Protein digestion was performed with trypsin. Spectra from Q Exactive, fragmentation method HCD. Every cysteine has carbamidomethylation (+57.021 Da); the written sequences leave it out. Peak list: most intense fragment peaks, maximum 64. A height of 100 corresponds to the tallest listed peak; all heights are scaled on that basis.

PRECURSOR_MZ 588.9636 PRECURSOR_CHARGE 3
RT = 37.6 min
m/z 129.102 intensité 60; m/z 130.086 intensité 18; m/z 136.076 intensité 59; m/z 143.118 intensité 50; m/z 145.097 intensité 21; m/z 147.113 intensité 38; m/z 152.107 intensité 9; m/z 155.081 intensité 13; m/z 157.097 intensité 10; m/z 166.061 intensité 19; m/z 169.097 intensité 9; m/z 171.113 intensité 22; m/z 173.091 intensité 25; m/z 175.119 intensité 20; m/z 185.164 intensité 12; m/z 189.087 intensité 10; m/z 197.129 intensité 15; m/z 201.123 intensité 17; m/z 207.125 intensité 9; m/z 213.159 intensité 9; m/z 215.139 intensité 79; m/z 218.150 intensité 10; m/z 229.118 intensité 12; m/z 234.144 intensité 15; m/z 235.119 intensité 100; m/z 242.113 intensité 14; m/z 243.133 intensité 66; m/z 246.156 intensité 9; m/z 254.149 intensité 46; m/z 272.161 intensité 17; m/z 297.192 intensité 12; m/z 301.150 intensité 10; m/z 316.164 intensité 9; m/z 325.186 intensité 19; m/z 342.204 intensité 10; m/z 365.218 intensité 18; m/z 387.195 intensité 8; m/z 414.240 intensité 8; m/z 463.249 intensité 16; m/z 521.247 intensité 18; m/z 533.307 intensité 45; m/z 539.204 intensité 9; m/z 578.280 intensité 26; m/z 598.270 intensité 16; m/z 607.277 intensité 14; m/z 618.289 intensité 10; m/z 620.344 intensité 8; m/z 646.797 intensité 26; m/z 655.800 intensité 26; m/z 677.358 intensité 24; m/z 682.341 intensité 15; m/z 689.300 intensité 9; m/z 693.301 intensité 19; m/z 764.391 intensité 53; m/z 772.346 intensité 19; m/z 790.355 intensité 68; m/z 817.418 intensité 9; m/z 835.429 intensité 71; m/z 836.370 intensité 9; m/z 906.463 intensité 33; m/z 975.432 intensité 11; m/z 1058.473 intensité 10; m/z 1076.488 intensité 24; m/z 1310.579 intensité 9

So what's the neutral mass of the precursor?
It comes to 1763.869 Da, via (m/z − 1.00728) × 3.

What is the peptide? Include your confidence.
{"LEVIPHTNAPN[+0.9840]DQTSK": "99%"}

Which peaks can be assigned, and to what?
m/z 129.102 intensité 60 [y(1)-H2O]; m/z 130.086 intensité 18 [y(1)-NH3]; m/z 136.076 intensité 59 [?]; m/z 143.118 intensité 50 [?]; m/z 145.097 intensité 21 [?]; m/z 147.113 intensité 38 [y(1)]; m/z 152.107 intensité 9 [?]; m/z 155.081 intensité 13 [?]; m/z 157.097 intensité 10 [?]; m/z 166.061 intensité 19 [?]; m/z 169.097 intensité 9 [?]; m/z 171.113 intensité 22 [?]; m/z 173.091 intensité 25 [?]; m/z 175.119 intensité 20 [?]; m/z 185.164 intensité 12 [?]; m/z 189.087 intensité 10 [?]; m/z 197.129 intensité 15 [?]; m/z 201.123 intensité 17 [?]; m/z 207.125 intensité 9 [?]; m/z 213.159 intensité 9 [?]; m/z 215.139 intensité 79 [a(2)]; m/z 218.150 intensité 10 [?]; m/z 229.118 intensité 12 [?]; m/z 234.144 intensité 15 [y(2)]; m/z 235.119 intensité 100 [?]; m/z 242.113 intensité 14 [?]; m/z 243.133 intensité 66 [b(2)]; m/z 246.156 intensité 9 [?]; m/z 254.149 intensité 46 [?]; m/z 272.161 intensité 17 [?]; m/z 297.192 intensité 12 [?]; m/z 301.150 intensité 10 [?]; m/z 316.164 intensité 9 [?]; m/z 325.186 intensité 19 [?]; m/z 342.204 intensité 10 [b(3)]; m/z 365.218 intensité 18 [?]; m/z 387.195 intensité 8 [?]; m/z 414.240 intensité 8 [?]; m/z 463.249 intensité 16 [y(4)]; m/z 521.247 intensité 18 [int PHTNA]; m/z 533.307 intensité 45 [?]; m/z 539.204 intensité 9 [?]; m/z 578.280 intensité 26 [y(5)]; m/z 598.270 intensité 16 [y(11)-H2O^2]; m/z 607.277 intensité 14 [y(11)^2]; m/z 618.289 intensité 10 [?]; m/z 620.344 intensité 8 [?]; m/z 646.797 intensité 26 [y(12)-H2O^2]; m/z 655.800 intensité 26 [y(12)^2]; m/z 677.358 intensité 24 [?]; m/z 682.341 intensité 15 [?]; m/z 689.300 intensité 9 [?]; m/z 693.301 intensité 19 [y(6)]; m/z 764.391 intensité 53 [?]; m/z 772.346 intensité 19 [y(7)-H2O]; m/z 790.355 intensité 68 [y(7)]; m/z 817.418 intensité 9 [?]; m/z 835.429 intensité 71 [?]; m/z 836.370 intensité 9 [?]; m/z 906.463 intensité 33 [?]; m/z 975.432 intensité 11 [y(9)]; m/z 1058.473 intensité 10 [y(10)-H2O]; m/z 1076.488 intensité 24 [y(10)]; m/z 1310.579 intensité 9 [y(12)]

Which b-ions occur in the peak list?
b2 and b3.